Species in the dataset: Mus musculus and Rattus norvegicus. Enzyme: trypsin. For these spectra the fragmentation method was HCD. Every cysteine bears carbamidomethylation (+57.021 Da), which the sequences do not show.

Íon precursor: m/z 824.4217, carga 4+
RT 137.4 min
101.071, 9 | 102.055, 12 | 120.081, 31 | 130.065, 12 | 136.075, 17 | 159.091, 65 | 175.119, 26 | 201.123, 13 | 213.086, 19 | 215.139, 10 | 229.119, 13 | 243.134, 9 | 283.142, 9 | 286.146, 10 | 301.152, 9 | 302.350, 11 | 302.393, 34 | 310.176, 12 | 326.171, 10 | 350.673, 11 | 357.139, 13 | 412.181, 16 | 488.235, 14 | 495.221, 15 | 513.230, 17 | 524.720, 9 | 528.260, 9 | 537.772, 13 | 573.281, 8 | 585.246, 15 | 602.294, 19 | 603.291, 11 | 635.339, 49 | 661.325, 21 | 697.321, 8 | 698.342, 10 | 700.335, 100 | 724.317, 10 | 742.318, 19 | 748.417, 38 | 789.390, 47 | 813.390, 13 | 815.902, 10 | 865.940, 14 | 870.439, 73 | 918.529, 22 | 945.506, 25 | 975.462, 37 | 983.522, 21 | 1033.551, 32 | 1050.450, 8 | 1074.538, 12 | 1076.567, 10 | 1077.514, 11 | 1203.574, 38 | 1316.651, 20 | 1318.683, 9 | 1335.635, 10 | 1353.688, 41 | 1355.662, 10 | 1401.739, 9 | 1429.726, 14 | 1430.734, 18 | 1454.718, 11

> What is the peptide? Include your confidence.
REEFVQWVELLPDAQTPSWLGLPNNAER
Confidence: 99%

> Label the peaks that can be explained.
  101.071 imm. Q
  102.055 imm. E
  120.081 imm. F
  159.091 imm. W
  175.119 y1
  201.123 int. VE-28
  213.086 int. PD
  215.139 int. EL-28
  229.119 int. VE
  243.134 int. EL
  283.142 int. AQT-18
  286.146 b2
  301.152 int. AQT
  326.171 int. LPD
  350.673 y6^2+
  412.181 int. PDAQ
  488.235 b7^2+
  513.230 int. PDAQT
  537.772 b8^2+
  602.294 b9^2+
  603.291 y5
  661.325 b5
  700.335 y6
  789.390 b6
  870.439 y8
  975.462 b7
  983.522 y9
  1074.538 b8
  1203.574 b9
  1316.651 b10
  1335.635 y12-18
  1353.688 y12
  1401.739 a11
  1429.726 b11
  1430.734 b11 isotope
  1454.718 y13

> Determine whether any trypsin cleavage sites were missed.
Missed cleavage count: 1; located after R1.

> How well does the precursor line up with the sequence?
We calculate m/z 824.4190, so the error is +3.3 ppm.

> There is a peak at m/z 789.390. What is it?
The peak at m/z 789.390 belongs to b6, i.e. the first 6 residues (REEFVQ), charge 1+.